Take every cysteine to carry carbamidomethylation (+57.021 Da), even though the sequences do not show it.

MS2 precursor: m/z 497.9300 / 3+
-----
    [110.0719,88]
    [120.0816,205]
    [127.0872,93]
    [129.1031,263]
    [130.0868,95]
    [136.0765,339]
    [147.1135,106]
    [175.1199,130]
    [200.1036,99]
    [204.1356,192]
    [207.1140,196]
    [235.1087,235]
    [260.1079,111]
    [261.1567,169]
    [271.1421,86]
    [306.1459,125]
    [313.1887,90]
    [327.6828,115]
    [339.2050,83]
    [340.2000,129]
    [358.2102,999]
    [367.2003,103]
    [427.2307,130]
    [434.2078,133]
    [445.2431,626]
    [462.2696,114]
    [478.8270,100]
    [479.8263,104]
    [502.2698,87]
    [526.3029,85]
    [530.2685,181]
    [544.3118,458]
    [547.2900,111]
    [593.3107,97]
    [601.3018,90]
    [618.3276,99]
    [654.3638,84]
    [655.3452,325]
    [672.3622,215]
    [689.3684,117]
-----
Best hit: YAAQLAAMQVSPGGK (confident)
Modifications: none; Elemental formula: C65H106N18O20S; Calculated mass: 1490.7551 Da; Mass error: +8.7 ppm; Intensity explained: 80%; Backbone bonds with an ion: 12 of 14; From protein: Transcription factor SOX-5 (SOX5, P35711); Organism: Homo sapiens; Measured neutral mass: 1490.768 Da; Residues whose order the peaks leave open: Y1-A2, M8-Q9
Labelled peaks: y4 358.21, y5 445.24, y6 544.31, Y immonium 136.08, y7-17 655.35, y1-18 129.10, b2 235.11, a2 207.11, y2 204.14, b5-17 530.27, y3 261.16, b4 434.21, y5-18 427.23, y4-18 340.20, b3 306.15, b7 689.37, y7-18^2 327.68, b5 547.29, internal MQ 260.11, y1 147.11, internal AQ 200.10, b6 618.33, y1-17 130.09, internal AQL 313.19, b6-17 601.30, internal AAQ 271.14, y6-18 526.30, y7-18 654.36

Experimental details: Organism(s): Homo sapiens. The experiment used HCD for fragmentation.